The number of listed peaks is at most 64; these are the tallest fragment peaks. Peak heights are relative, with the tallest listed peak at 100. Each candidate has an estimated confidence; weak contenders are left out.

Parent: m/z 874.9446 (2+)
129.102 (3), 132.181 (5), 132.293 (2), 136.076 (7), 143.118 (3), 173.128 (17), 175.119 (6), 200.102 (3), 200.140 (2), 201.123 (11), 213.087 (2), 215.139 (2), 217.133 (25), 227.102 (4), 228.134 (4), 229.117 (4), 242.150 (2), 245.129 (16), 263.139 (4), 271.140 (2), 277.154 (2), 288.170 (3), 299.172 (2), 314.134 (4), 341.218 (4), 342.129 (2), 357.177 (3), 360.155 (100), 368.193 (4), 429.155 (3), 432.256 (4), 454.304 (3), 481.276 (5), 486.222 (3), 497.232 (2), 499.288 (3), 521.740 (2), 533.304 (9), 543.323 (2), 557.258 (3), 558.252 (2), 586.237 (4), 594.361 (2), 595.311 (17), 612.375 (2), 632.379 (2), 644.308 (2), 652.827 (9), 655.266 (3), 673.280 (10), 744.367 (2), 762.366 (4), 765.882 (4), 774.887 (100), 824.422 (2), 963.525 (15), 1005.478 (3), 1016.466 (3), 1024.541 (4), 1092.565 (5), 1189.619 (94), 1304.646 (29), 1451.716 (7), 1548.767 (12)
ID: TVPFDPESPFVTSGIR (50%); alternatively TVPFDPESPFVTSGLR (50%)
Observed mass: 1747.875 Da
Peak assignments (first sequence):
175.119  y1
432.256  y4
533.304  y5
963.525  y9
1092.565  y10
1189.619  y11
595.311  y11^2
1304.646  y12
652.827  y12^2
1451.716  y13
1548.767  y14
774.887  y14^2
824.422  y15^2
201.123  b2
644.308  y12-17^2
765.882  y14-18^2
173.128  a2
213.087  internal DP
217.133  internal PF-28
227.102  internal PE
245.129  internal PF
314.134  internal PES
342.129  internal DPE
360.155  internal PFD
558.252  internal PESPF
673.280  internal PFDPES

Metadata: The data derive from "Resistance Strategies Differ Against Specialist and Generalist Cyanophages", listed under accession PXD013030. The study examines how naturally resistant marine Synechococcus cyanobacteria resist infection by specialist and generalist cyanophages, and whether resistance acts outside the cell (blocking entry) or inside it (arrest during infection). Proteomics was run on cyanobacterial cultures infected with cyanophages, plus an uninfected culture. Recorded for this sample: organism: Synechococcus; treatment: cyanophage infection. The sample was digested using trypsin. The measurements used Q Exactive as the mass spectrometer and HCD for fragmentation.